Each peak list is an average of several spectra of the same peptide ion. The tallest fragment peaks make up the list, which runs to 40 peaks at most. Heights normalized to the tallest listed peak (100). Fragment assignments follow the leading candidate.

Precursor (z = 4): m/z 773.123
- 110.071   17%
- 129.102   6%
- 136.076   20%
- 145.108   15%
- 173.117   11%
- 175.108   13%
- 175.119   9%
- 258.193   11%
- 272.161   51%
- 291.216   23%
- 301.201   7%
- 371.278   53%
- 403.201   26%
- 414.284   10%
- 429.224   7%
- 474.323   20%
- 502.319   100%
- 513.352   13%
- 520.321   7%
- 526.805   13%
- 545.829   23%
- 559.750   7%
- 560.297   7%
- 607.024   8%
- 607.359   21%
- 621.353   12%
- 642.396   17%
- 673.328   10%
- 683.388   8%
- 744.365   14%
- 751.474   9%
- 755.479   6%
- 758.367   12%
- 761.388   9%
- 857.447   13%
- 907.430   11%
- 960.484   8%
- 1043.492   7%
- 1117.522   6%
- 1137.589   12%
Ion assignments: 291.22 = y1; 520.32 = y3; 683.39 = y4; 761.39 = y11++; 1043.49 = y16++; 758.37 = b5; 857.45 = b6; 502.32 = y3-H2O; 110.07 = imm. H; 136.08 = imm. Y; 145.11 = intact tag
Leading candidate: [iTRAQ4plex]-WQQGNVFSC[Carbamidomethyl]SVMHEALHNHYTQK[iTRAQ4plex]
ID confidence: highly likely
Molecular formula: C130[13C]6H201N39[15N]2O38S2; Intensity explained: 35%; Backbone bonds with an ion: 7 of 22; Residues the ladder does not order: W1-N5, S8-M12, H13-H19, T21-Q22

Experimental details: organism=Plasmodium falciparum. Peptide fragmentation: HCD.